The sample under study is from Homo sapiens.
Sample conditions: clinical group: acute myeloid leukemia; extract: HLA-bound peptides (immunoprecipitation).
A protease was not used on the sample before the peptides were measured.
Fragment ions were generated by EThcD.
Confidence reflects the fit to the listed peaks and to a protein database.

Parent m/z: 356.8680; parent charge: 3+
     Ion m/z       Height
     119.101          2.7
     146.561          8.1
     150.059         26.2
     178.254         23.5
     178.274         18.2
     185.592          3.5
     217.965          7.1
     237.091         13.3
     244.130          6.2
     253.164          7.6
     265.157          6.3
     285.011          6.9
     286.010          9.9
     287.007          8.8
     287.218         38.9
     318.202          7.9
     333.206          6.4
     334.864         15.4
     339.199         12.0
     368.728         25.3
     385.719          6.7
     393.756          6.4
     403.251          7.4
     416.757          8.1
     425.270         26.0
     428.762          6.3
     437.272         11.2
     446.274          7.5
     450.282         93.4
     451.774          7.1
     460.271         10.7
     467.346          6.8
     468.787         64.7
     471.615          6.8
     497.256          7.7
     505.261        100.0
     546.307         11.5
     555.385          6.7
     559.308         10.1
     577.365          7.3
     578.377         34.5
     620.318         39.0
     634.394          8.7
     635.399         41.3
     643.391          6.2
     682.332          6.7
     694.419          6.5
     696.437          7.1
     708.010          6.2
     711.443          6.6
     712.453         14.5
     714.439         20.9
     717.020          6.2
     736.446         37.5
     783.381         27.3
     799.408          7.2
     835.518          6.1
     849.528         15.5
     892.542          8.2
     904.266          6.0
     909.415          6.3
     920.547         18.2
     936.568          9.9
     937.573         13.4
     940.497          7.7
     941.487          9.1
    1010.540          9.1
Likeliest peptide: LRYKGTLSM (0.99)
Formula: C47H81N13O13S
Precursor mass error: +2.3 ppm
Source protein: Nonsense-mediated mRNA decay factor SMG9 (SMG9, Q9H0W8)
Measured neutral mass: 1067.582 Da
Residues the ladder does not order: L1-R2
Peak labels: c3 at 450.282 | c8++ at 468.787 | c5 at 635.399 | z6 at 620.318 | c2 at 287.218 | c6 at 736.446 | c4 at 578.377 | z7 at 783.381 | y1 at 150.059 | c7++ at 425.270 | c6++ at 368.728 | c7 at 849.528 | y2 at 237.091 | b8++ at 460.271 | c8 at 936.568 | c5-H at 634.394 | b7++ at 416.757 | c5++ at 318.202 | z8+H at 940.497 | b2-NH3 at 253.164 | y7 at 799.408